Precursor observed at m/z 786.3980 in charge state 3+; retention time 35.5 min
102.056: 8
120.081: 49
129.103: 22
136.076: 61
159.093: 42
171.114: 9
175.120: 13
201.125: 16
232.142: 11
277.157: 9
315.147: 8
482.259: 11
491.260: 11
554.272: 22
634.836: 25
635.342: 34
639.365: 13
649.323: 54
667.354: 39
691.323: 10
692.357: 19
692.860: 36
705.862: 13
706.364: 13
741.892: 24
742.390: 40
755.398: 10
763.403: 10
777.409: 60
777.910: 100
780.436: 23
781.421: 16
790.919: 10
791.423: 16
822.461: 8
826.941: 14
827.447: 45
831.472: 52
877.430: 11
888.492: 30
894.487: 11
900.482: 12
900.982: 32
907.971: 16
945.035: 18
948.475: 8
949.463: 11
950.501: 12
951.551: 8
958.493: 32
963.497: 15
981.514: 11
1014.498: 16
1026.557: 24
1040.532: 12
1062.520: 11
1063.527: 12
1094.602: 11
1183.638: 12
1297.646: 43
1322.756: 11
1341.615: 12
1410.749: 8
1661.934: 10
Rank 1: EVWQSFAVLPSVHSVGVMGDGR
Match probability: 90%
PTMs: none
Formula: C105H161N29O31S
Theoretical neutral mass: 2356.1634 Da
Backbone bonds with an ion: 10 of 21
Precursor neutral mass: 2356.172 Da
Ion assignments: 175.120: y1 +R | 232.142: y2 +G | 691.323: y7 | 877.430: y9 +SV | 1014.498: y10 +H | 1297.646: y13 +PSV | 649.323: y13(2+) | 705.862: y14(2+) +L | 755.398: y15(2+) +V | 790.919: y16(2+) +A | 907.971: y18(2+) +SF | 1063.527: b20(2+) | 963.497: y19-17(2+) | 102.056: a1 | 201.125: a2 | 120.081: immonium F | 159.093: immonium W | 706.364: y14(2+) isotope | 791.423: y16(2+) isotope
Further peaks fit a co-eluting peptide: GREPNIINSLYLNPLELEEHNLKLQAK, 4+, precursor 787.19. Ions: 554.272: b5 | 667.354: b6 | 780.436: b7 | 894.487: b8 | 981.514: b9 | 1094.602: b10 | 1322.756: y11 | 1661.934: y14

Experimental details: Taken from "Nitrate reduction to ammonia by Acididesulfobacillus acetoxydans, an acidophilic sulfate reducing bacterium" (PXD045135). Sample organism: Acididesulfobacillus acetoxydans. Proteolytic enzyme: trypsin. Mass spectrometer Orbitrap Exploris 480, fragmentation HCD.